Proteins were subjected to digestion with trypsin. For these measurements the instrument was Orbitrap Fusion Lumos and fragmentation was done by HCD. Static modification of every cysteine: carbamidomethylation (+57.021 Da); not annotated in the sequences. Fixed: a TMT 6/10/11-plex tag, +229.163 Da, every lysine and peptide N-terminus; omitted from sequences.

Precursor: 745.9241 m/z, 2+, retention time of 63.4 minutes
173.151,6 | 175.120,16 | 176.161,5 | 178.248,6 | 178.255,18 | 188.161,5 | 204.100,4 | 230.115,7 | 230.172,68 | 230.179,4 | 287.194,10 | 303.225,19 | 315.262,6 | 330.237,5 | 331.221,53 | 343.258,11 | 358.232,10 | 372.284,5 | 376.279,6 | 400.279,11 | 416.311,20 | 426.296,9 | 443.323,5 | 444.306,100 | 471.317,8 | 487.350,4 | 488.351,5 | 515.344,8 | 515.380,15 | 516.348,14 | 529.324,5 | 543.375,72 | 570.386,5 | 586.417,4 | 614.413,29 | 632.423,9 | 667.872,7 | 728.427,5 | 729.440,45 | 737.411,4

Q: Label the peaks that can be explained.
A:
230.172	intact tag
331.221	y2
175.120	y1
358.232	b1
471.317	b2
443.323	a2
570.386	b3
330.237	a1
737.411	p-NH3 2+

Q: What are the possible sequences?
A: QIVFNEEARR
Posterior probability: 0.98

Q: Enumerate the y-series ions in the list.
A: y1 and y2.